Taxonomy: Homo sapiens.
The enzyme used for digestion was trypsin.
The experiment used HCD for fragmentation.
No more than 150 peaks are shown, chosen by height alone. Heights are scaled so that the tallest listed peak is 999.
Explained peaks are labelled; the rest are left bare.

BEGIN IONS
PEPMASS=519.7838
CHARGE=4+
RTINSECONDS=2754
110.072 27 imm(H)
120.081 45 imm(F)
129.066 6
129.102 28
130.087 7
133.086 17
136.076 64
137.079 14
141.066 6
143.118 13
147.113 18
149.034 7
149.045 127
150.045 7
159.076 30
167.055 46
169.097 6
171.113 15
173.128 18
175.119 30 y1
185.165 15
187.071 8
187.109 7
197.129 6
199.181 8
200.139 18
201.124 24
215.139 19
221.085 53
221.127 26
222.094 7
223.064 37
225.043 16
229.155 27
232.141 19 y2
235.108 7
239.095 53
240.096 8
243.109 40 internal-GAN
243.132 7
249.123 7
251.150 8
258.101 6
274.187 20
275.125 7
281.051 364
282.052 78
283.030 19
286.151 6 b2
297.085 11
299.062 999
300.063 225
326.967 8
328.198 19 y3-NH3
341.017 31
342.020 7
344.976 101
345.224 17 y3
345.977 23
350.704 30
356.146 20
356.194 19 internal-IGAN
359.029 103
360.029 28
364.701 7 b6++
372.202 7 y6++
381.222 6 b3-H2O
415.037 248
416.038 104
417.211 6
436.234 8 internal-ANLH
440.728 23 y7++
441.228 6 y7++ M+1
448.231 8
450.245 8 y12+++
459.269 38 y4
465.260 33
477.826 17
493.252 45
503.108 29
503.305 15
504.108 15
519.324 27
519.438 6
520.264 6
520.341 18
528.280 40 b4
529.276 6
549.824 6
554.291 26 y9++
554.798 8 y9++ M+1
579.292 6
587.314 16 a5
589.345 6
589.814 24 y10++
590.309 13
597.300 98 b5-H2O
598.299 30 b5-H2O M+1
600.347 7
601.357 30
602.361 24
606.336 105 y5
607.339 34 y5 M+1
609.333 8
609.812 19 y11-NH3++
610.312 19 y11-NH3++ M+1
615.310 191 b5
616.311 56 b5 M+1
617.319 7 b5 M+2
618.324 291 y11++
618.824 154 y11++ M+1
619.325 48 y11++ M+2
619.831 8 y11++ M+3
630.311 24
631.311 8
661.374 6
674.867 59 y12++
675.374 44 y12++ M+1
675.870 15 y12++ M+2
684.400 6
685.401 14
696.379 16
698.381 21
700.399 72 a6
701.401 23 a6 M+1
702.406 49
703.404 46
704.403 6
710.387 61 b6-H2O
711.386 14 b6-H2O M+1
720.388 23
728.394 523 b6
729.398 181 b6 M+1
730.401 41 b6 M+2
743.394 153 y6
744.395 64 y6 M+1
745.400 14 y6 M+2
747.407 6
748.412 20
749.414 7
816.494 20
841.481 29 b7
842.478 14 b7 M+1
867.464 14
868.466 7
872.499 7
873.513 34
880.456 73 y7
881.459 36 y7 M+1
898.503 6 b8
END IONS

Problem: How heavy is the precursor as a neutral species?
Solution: 2075.106 Da, where the mass equals 4 times (m/z − 1.00728).

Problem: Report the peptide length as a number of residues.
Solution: 18 amino acid residues.

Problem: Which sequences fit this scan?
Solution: ERIESLIGANLHHFNLGR
Estimated confidence: 0.99

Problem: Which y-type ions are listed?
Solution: y1, y2, y3, y4, y5, y6, y7, y9, y10, y11 and y12.

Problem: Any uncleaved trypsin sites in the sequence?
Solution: 1 left uncut: after R2.

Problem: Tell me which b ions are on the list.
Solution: b2, b4, b5, b6, b7 and b8.